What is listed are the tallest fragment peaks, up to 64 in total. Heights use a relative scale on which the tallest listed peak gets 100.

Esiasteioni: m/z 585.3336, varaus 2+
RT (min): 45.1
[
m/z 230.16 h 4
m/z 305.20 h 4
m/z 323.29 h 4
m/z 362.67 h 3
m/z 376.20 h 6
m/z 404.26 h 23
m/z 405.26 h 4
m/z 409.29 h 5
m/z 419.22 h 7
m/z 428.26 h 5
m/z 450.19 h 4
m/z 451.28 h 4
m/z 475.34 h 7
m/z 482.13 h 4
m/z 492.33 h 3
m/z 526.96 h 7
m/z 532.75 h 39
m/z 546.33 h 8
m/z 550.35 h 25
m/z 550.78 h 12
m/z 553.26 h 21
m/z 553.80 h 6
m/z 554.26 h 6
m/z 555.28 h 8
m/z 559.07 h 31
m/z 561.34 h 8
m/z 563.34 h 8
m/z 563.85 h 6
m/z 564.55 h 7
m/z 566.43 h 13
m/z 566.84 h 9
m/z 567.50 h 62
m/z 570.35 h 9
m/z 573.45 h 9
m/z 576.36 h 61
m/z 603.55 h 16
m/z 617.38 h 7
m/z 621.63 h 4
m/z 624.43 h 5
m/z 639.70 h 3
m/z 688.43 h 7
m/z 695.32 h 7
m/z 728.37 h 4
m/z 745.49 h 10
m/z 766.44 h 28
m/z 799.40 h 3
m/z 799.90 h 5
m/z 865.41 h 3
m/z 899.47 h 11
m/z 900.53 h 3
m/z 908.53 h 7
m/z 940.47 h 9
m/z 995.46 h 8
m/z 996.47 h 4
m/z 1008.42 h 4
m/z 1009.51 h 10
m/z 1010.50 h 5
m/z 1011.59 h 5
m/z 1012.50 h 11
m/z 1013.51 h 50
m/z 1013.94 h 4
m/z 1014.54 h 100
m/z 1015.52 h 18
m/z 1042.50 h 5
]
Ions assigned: 482.13 [y4] | 553.26 [y5 +A] | 624.43 [y6 +A] | 695.32 [y7 +A] | 766.44 [y8 +A] | 404.26 [b1 +[+304.2071]-V] | 475.34 [b2 +A] | 546.33 [b3 +A] | 617.38 [b4 +A] | 688.43 [b5 +A] | 745.49 [b6 +G] | 908.53 [b7 +Y] | 995.46 [b8 +S] | 376.20 [a1] | 576.36 [precursor-H2O²⁺] | 405.26 [b1 isotope] | 996.47 [b8 isotope]
Likeliest peptide: [+304.2071]-VAAAAGYSR
Estimated confidence: confident, 99%
Modifications: a TMTpro tag on the N-terminus; Mass error: +0.1 ppm; Explained intensity: 27%; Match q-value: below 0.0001; Protein match: Magnesium and cobalt efflux protein CorC (KY5_0808, A0A291Q2V8); Stretches of unproven order: none

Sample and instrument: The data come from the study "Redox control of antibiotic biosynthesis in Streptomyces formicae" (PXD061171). The analysed material came from Streptomyces formicae. Sample conditions: material: whole-cell biomass; medium: SFM agar; time: 5 days growth. Digestion: trypsin. The instrument was Orbitrap Eclipse, and the fragmentation method was CID. Fragment m/z values are accurate only to about 0.5.